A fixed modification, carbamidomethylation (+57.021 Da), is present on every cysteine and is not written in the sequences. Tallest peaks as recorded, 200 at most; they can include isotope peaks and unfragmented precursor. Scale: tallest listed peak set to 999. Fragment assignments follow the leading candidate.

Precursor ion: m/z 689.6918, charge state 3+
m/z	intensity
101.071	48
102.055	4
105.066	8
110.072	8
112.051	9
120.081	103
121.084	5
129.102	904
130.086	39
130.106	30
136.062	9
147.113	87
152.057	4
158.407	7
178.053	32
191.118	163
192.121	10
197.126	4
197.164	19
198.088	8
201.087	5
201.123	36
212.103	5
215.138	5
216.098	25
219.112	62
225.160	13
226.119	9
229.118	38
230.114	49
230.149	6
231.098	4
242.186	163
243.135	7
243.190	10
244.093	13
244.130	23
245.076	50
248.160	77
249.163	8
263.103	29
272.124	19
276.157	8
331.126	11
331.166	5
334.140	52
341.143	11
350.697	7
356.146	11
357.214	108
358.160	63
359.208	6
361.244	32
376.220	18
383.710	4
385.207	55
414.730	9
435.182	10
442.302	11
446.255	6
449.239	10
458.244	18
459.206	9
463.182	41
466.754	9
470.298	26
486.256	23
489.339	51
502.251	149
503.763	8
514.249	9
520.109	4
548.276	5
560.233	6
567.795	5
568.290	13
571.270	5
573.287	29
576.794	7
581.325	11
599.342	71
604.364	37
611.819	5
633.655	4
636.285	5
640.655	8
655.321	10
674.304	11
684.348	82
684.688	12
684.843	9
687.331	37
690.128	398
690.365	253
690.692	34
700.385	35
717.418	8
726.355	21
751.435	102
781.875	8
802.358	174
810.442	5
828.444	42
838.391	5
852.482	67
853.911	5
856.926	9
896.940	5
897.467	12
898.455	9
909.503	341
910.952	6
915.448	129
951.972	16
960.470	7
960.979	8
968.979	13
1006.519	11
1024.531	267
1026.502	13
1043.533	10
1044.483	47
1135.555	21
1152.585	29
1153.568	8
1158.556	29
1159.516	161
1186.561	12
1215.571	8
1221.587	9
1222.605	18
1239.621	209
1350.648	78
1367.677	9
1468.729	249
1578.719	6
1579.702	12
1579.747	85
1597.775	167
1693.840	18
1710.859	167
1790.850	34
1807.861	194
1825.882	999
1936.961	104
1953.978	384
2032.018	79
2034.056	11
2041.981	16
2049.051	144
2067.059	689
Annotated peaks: y1 at 147.113 | y2 at 248.160 | y3 at 361.244 | y4 at 489.339 | y5 at 604.364 | y6 at 751.435 | y6^2 at 376.220 | y7 at 852.482 | y8 at 909.503 | y9 at 1024.531 | y10 at 1152.585 | y10^2 at 576.794 | y11 at 1239.621 | y12 at 1367.677 | y12^2 at 684.348 | y13 at 1468.729 | y14 at 1597.775 | y15 at 1710.859 | y16 at 1825.882 | y17 at 1953.978 | b2 at 242.186 | b3 at 357.214 | b4 at 470.298 | b5 at 599.342 | b6 at 700.385 | b6^2 at 350.697 | b7 at 828.444 | b7^2 at 414.730 | b8^2 at 458.244 | b9 at 1043.533 | b10 at 1158.556 | b14 at 1578.719 | b15^2 at 853.911 | y1-H2O at 129.102 | y1-NH3 at 130.086 | y2-H2O at 230.149 | y8-H2O^2 at 446.255 | y9-H2O at 1006.519 | y9-H2O^2 at 503.763 | y10-NH3 at 1135.555 | y10-H2O^2 at 567.795 | y10-NH3^2 at 568.290 | y11-NH3 at 1222.605 | y12-NH3 at 1350.648 | y13-NH3^2 at 726.355 | y14-H2O at 1579.747 | y15-NH3 at 1693.840 | y16-H2O at 1807.861 | y17-NH3 at 1936.961 | y17-NH3^2 at 968.979 | b2-NH3 at 225.160 | b5-H2O at 581.325 | b7-H2O at 810.442 | b8-H2O at 897.467 | b8-NH3 at 898.455 | b8-H2O^2 at 449.239 | b9-NH3 at 1026.502 | b10-NH3^2 at 571.270 | b17-H2O^2 at 951.972 | a4 at 442.302 | parent at 2067.059 | int QS-H2O at 198.088 | int DL-CO at 201.123 | int TQ-H2O at 212.103 | int LT at 215.138 | int QS at 216.098 | int DL at 229.118 | int TQ at 230.114 | int ET at 231.098 | int LE at 243.135 | int QD at 244.093 | int KD at 244.130 | int FD at 263.103 | int SQD at 331.126 | int DLE at 358.160 | int DLET at 459.206 | int KDLE at 486.256 | immonium Q at 101.071 | immonium E at 102.055 | immonium F at 120.081 | immonium F+i at 121.084 | y1-H2O+i at 130.106 | b2+i at 243.190 | y2+i at 249.163
Best match: LKDLETQSQDGTFDKLTK, probability 99%
Calculated monoisotopic mass: 2066.0532 Da; Matched intensity: 73%; Protein match: Small ribosomal subunit protein uS2 (rpsB, P0A7V2); Taxon: Escherichia coli

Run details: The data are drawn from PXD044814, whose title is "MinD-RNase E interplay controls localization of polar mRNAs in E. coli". Material from Escherichia coli was analysed. Sample conditions: strain: chi1488 (minicell-producing); material: minicells (cell poles); extract: anti-GFP pull-down of MS2-GFP-bound RNA, on-bead tryptic digest. Proteolysis was carried out with trypsin. The data come from Q Exactive Plus. The peak lists were processed by MaxQuant, which moves fragments of known charge to their 1+ m/z.